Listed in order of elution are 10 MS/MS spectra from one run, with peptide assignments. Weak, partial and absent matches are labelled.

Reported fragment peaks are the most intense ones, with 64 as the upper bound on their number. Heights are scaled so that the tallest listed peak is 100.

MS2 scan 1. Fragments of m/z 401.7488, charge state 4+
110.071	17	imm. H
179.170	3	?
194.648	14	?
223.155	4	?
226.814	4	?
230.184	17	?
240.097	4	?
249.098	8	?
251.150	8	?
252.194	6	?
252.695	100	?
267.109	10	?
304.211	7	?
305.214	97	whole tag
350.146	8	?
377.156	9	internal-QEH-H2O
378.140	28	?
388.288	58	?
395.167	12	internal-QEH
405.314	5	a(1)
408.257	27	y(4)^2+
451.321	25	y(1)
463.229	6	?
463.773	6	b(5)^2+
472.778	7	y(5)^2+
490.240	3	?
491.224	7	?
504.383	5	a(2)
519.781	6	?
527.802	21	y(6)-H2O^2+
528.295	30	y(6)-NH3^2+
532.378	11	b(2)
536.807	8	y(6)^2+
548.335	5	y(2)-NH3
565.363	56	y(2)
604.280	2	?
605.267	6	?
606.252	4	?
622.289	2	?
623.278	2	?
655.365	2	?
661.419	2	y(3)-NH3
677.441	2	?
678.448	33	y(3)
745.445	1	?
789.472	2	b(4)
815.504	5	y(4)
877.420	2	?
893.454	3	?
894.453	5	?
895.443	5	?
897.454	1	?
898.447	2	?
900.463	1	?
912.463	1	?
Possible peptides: {"(tmtpro)-KVQEHLNK(tmtpro)": "45%", "K(tmtpro)VQEHLNK(tmtpro)": "45%"}
Localization is not certain.

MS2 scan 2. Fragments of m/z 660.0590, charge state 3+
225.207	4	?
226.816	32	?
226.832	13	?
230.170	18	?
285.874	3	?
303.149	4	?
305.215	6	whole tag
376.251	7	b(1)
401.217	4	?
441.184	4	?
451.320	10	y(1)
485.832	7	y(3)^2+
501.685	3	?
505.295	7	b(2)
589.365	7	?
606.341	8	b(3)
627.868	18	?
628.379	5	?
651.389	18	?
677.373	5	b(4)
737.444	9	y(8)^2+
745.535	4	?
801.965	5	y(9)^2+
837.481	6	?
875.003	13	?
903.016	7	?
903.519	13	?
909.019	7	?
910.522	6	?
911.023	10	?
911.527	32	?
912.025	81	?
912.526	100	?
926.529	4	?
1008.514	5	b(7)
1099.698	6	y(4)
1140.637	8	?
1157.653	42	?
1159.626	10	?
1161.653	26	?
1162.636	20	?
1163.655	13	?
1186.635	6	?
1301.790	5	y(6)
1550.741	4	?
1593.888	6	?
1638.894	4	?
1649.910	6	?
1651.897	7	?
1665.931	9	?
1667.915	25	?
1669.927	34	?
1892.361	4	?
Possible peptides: {"(tmtpro)-AQ(deam)TATTESK(tmtpro)K(tmtpro)": "90%"}

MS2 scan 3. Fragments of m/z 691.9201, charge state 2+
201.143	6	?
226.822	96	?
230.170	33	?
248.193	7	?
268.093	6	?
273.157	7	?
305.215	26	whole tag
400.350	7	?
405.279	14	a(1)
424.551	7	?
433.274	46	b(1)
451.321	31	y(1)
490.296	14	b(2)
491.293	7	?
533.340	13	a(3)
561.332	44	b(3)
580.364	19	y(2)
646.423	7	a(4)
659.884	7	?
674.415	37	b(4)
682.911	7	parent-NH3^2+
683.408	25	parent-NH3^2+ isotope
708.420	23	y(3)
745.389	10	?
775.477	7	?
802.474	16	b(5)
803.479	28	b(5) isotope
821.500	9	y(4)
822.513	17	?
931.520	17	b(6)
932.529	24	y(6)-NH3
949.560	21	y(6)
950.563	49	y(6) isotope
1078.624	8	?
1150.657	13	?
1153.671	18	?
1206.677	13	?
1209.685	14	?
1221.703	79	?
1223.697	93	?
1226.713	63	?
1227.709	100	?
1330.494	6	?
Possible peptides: {"(tmtpro)-QGALQEK(tmtpro) picked at isotope +1": "65%", "(tmtpro)-QGAIQEK(tmtpro) picked at isotope +1": "30%"}
Leucine and isoleucine cannot be told apart here.

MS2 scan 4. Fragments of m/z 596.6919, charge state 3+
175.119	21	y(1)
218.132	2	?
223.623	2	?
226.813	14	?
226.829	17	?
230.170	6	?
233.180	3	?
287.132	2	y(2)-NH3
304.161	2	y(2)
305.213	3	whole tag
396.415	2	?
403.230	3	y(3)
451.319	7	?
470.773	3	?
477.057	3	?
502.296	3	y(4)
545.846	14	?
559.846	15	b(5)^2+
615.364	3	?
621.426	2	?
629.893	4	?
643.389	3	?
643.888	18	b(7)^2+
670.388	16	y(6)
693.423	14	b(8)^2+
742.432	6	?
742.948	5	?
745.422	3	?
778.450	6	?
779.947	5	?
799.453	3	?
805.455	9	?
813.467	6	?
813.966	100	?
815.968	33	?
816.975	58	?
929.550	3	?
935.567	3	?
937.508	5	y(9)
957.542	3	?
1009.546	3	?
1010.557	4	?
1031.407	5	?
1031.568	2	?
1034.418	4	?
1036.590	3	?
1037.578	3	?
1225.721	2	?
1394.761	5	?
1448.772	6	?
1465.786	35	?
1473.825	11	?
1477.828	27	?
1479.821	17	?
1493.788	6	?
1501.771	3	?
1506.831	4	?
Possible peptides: {"(tmtpro)-NK(tmtpro)D(-h2o)GIPAVVER": "75%", "something else": "25%"}

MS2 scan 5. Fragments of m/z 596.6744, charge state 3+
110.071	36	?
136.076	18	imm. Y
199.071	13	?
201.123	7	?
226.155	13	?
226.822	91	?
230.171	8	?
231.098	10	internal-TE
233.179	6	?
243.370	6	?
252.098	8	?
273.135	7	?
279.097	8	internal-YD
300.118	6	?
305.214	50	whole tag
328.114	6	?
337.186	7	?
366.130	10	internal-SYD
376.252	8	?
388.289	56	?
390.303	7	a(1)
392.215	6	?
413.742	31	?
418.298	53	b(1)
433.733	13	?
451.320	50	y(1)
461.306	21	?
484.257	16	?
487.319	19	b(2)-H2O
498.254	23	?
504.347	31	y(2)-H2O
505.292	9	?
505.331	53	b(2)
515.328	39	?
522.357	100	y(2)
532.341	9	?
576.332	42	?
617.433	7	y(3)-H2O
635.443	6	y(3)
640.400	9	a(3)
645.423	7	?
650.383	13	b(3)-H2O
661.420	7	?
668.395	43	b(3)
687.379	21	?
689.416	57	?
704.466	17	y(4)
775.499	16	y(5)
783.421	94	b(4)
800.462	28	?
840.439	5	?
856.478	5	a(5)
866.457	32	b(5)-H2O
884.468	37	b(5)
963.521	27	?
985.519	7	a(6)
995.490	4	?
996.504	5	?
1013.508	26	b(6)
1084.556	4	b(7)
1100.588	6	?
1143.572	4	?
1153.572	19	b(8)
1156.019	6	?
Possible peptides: {"(tmtpro)-LSYDTEAS(-h2o)IAK(tmtpro)": "90%"}

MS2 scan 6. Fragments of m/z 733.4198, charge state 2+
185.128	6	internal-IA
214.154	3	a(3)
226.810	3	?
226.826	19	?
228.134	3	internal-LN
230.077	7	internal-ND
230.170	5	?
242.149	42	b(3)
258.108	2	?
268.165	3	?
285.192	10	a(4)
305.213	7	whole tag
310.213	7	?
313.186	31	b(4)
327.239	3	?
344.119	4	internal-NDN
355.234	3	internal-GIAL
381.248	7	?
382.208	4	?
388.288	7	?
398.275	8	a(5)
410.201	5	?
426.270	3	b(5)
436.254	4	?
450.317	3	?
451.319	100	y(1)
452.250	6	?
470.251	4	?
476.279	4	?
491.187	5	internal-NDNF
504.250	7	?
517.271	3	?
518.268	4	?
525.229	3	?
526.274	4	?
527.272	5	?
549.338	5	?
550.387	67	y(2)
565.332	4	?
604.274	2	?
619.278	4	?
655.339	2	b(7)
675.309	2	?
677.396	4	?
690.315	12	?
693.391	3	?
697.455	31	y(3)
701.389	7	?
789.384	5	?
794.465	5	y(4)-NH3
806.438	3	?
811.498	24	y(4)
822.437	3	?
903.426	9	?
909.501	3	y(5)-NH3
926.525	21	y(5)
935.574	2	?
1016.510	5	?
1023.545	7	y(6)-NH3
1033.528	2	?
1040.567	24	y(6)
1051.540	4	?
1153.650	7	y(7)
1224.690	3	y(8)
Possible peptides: {"AGIALNDNFVK(tmtpro)": "99%"}

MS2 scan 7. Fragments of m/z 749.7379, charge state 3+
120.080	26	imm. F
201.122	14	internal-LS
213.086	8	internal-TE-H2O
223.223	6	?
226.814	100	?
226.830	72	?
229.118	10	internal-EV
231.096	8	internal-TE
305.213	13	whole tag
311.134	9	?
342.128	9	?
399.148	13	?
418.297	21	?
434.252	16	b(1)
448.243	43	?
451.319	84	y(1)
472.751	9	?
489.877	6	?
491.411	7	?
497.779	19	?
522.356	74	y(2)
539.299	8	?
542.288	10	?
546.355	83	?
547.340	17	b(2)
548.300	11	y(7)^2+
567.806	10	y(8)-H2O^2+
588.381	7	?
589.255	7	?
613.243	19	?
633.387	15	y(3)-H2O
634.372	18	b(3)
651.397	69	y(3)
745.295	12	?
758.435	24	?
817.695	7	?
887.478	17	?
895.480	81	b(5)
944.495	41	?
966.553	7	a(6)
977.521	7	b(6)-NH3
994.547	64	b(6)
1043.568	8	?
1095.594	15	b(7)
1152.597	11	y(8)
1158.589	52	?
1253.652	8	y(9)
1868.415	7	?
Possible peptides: {"(tmtpro)-ELSNFVTGS(fo)TEVEAK(tmtpro)": "40%", "(tmtpro)-ELSNFVTGST(fo)EVEAK(tmtpro)": "25%", "something else": "35%"}
Localization is not certain.

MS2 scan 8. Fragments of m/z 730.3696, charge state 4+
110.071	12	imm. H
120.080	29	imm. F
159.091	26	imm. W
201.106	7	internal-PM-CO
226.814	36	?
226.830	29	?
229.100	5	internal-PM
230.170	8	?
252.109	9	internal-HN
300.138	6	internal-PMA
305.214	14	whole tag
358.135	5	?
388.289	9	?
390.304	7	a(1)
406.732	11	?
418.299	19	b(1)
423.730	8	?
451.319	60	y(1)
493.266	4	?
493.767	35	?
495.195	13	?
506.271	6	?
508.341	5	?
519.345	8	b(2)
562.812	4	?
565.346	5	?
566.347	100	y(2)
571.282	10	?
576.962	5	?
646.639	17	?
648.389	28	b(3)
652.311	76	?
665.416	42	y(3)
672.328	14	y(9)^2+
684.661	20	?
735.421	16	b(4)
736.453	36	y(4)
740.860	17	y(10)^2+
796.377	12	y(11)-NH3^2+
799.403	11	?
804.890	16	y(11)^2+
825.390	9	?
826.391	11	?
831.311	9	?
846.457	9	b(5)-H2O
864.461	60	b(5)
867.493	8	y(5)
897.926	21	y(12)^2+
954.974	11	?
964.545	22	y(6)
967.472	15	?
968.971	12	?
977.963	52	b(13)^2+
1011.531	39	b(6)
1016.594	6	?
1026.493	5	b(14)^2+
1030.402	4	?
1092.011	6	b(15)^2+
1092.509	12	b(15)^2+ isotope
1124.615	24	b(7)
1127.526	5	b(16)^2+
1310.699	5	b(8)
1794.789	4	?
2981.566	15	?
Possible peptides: {"(tmtpro)-ITESEFLWQHNQDPMAVDK(tmtpro) plus a sodium ion in place of a proton (+21.982 Da), site not determined": "90%"}

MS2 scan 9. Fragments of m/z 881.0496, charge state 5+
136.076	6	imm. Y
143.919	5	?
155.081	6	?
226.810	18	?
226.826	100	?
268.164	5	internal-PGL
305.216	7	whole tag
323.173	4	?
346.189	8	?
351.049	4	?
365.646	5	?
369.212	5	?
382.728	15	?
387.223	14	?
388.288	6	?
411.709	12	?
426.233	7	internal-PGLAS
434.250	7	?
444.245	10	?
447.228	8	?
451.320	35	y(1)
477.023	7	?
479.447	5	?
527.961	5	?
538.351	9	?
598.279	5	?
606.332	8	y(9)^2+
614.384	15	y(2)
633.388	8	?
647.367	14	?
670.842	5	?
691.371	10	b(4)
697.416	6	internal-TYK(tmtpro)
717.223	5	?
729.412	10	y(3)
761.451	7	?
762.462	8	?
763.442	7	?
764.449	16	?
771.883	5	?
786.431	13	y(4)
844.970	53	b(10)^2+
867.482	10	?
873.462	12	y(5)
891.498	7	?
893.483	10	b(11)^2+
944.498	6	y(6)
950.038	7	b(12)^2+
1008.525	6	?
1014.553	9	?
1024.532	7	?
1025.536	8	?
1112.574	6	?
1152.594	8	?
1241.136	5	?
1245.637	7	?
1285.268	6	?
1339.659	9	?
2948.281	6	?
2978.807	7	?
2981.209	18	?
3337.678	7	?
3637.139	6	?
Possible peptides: {"(tmtpro)-SQGNMAVTYK(tmtpro)PLSDSDWQELGASDPGLASGDYK(tmtpro) picked at isotope +1": "90%"}

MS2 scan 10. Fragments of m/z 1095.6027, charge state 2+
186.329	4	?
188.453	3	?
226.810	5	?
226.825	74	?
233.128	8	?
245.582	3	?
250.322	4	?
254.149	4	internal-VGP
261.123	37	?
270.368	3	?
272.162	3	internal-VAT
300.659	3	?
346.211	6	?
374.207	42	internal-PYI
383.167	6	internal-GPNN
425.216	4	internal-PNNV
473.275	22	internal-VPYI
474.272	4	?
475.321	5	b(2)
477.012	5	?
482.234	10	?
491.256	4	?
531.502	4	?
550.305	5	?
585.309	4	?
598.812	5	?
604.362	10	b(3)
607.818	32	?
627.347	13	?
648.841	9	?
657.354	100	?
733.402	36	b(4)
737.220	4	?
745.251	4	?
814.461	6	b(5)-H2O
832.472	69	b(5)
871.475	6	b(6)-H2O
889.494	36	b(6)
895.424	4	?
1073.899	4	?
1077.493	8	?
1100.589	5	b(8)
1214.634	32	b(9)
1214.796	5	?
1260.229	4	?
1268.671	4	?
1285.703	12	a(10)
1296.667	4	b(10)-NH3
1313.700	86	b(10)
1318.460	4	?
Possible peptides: {"(tmtpro)-GIEEVGPNNVPYIVATIT": "90%"}

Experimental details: Proteins were proteolysed with trypsin. The instrument in this experiment was Orbitrap Fusion Lumos.